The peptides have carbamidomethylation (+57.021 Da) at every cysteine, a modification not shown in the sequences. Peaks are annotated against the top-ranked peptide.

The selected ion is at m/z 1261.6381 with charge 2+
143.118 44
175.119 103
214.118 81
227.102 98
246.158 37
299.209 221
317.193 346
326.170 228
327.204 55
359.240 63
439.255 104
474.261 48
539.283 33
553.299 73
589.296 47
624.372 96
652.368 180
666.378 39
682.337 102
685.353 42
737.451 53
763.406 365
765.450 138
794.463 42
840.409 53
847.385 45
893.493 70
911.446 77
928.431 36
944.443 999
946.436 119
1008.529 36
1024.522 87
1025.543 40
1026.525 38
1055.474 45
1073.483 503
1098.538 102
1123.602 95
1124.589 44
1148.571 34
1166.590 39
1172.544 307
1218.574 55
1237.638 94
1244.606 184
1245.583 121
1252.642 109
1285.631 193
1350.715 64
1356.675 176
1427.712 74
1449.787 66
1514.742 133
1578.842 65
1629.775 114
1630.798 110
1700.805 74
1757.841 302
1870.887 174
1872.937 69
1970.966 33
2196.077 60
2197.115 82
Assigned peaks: 944.443 y9 | 1073.483 y10 | 1172.544 y11 | 1757.841 y18 | 326.170 PEV internal | 299.209 a4 | 1285.631 y12 | 652.368 b7 | 1356.675 y13 | 1870.887 y19 | 765.450 b8 | 1514.742 y15 | 1629.775 y16 | 1252.642 p-H2O++ | 439.255 IPEV internal | 175.119 y1 | 1098.538 y22++ | 227.102 PE internal | 624.372 a7 | 1237.638 b14 | 214.118 b3 | 1700.805 y17 | 1427.712 y14 | 553.299 b6 | 893.493 b10 | 1449.787 b16 | 1578.842 b17 | 1350.715 b15 | 359.240 y3 | 2196.077 y22 | 327.204 b4 | 737.451 a8 | 474.261 y4 | 589.296 y5 | 847.385 y8 | 1055.474 y10-H2O | 1166.590 b13 | 246.158 y2 | 1008.529 b11
Rank 1: VGGIPEVLGADSAALVEPGNSDDLAR
How sure: confident
Runners-up: -
Modifications: none | Precursor error: -1.7 ppm | Explained intensity: 70% | Bonds covered: 20 of 25 | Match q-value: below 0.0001

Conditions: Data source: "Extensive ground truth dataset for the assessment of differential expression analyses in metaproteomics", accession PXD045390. The proteins were cleaved with trypsin. Tandem mass spectra were obtained on Orbitrap Exploris 480 by means of HCD fragmentation.